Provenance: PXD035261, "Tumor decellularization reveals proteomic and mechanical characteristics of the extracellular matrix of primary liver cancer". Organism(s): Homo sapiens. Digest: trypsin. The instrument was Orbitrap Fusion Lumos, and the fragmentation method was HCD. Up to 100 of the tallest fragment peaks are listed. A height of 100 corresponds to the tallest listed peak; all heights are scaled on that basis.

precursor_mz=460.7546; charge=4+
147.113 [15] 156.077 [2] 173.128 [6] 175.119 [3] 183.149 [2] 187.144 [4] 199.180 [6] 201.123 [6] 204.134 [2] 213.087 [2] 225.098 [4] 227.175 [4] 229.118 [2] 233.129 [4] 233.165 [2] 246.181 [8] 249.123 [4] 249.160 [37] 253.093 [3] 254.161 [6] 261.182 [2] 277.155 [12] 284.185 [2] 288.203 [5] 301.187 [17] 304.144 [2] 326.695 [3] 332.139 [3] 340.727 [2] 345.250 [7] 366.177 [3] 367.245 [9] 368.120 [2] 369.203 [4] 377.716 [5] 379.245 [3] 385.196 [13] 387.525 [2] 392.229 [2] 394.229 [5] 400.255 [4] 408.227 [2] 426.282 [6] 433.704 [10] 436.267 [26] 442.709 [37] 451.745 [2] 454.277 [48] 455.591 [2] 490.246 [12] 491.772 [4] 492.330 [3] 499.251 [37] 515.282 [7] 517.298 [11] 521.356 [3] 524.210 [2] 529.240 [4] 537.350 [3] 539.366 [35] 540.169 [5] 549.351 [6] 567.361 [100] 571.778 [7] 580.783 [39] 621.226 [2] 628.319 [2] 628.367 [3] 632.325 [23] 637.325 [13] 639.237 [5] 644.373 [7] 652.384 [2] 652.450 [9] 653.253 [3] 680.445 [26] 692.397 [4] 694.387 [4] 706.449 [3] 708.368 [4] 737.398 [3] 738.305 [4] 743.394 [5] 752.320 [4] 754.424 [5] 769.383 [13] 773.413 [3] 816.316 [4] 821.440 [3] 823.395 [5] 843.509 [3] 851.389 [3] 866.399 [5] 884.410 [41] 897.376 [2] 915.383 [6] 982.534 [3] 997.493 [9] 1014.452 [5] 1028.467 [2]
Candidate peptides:
- RPLSLLYLDHN[Deamidated]GN[Deamidated]VVK | high, 99%
Elemental formula: C83H134N22O25
Error: +0.1 ppm
Matched intensity: 77%
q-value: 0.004
Protein: Inhibin beta E chain (INHBE, P58166)
Protein positions: 321-336
Species: Homo sapiens
Neutral mass: 1838.989 Da
Fragment assignments:
m/z 147.11: y1
m/z 173.13: y3^2
m/z 175.12: b3-H2O^2
m/z 199.18: int(LL-CO)
m/z 201.12: int(LS)
m/z 225.10: int(DH-CO)
m/z 227.18: int(LL)
m/z 229.12: int(LD)
m/z 246.18: y2
m/z 249.16: int(LY-CO)
m/z 253.09: int(DH)
m/z 254.16: b2
m/z 277.16: int(LY)
m/z 284.19: b5^2
m/z 340.73: b6^2
m/z 345.25: y3
m/z 366.18: int(LDH)
m/z 367.25: b3
m/z 368.12: int(DHN[Deamidated])
m/z 385.20: y7^2
m/z 387.53: y10^3
m/z 426.28: a4
m/z 433.70: y8-H2O^2
m/z 436.27: b4-H2O
m/z 442.71: y8^2
m/z 454.28: b4
m/z 490.25: y9-H2O^2
m/z 499.25: y9^2
m/z 517.30: y5
m/z 529.24: int(YLDH)
m/z 539.37: a5
m/z 549.35: b5-H2O
m/z 567.36: b5
m/z 571.78: y10-H2O^2
m/z 580.78: y10^2
m/z 628.32: y11-H2O^2
m/z 632.33: y6
m/z 637.33: y11^2
m/z 652.45: a6
m/z 680.45: b6
m/z 769.38: y7
m/z 843.51: b7
m/z 866.40: y8-H2O
m/z 884.41: y8
m/z 997.49: y9